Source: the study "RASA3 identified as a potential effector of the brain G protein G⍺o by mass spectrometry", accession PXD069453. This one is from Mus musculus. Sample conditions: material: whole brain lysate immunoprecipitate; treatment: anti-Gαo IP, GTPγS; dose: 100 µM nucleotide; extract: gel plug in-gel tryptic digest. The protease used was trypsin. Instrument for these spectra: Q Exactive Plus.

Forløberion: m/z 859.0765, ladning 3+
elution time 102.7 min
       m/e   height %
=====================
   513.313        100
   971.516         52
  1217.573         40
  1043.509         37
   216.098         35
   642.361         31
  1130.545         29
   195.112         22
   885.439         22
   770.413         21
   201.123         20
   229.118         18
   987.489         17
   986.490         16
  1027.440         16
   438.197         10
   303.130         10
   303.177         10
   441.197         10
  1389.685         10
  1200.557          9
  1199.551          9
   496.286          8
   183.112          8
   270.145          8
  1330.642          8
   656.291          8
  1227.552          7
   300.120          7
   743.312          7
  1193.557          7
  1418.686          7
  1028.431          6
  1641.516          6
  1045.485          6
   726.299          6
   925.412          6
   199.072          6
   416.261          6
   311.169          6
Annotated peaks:
- y2, 303.177
- y3, 416.261
- y4, 513.313
- y5, 642.361
- y6, 770.413
- y7, 885.439
- y8, 986.490
- y9, 1043.509
- y10, 1130.545
- y11, 1217.573
- b2, 216.098
- b3, 303.130
- b7, 743.312
- y4-NH3, 496.286
- y11-H2O, 1199.551
- y11-NH3, 1200.557
- b2-NH3, 199.072
- b7-NH3, 726.299
- b10-H2O, 1027.440
- b12-H2O, 1227.552
- int. SL-H2O, 183.112
- int. SL, 201.123
- int. DL, 229.118
- int. SPD, 300.120
- int. PDLD, 441.197
- int. PDLDSQ, 656.291
- y8 isotope, 987.489
Putative IDs: {"TNSPDLDSQSLSLSSGTDQEPLQR": "99%"}
Formula: C104H171N31O45 | Calculated monoisotopic mass: 2574.2045 Da | Intensity explained: 77% | Backbone bonds with an ion: 13 of 23 | Taxon: Mus musculus | Observed mass: 2574.208 Da | Order not fixed by the main ion series: T1-N2, P4-D7, S8-L13, Q23-R24